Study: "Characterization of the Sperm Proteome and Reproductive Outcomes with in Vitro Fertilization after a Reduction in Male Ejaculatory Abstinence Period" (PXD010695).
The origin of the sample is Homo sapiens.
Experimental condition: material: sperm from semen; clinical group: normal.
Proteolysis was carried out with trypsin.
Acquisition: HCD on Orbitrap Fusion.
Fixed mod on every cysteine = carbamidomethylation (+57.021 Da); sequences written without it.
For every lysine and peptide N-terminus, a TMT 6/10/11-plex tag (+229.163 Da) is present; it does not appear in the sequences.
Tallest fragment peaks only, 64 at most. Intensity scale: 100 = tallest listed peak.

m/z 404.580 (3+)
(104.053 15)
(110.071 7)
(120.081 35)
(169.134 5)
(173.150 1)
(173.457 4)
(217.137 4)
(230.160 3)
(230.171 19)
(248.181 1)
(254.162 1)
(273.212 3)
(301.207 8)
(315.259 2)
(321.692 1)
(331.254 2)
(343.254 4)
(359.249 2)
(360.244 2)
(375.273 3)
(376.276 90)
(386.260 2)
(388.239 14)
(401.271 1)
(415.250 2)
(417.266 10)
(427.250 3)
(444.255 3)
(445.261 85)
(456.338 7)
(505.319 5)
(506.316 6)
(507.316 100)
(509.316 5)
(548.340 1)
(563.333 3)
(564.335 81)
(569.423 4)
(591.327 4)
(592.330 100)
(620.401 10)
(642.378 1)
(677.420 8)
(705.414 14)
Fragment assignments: immonium M at 104.053, immonium F at 120.081, intact tag at 230.171, y2++ at 254.162, a1 at 273.212, b1 at 301.207, y1-NH3 at 359.249, a2 at 360.244, y1 at 376.276, b2 at 388.239, a3 at 417.266, b3-H2O at 427.250, b3 at 445.261, y2 at 507.316, a4 at 564.335, b4 at 592.330, y3 at 620.401, a5 at 677.420, b5 at 705.414
Rank 1: ASGFLMK
Estimated probability: 99%
Chemical formula: C50[13C]8H96N10[15N]2O13S; Bonds covered: 6 of 6; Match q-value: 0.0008; Protein: Phosphoglycerate kinase 2 (PGK2, P07205); Location: 185-191; Observed mass: 1210.718 Da; Stretches of unproven order: none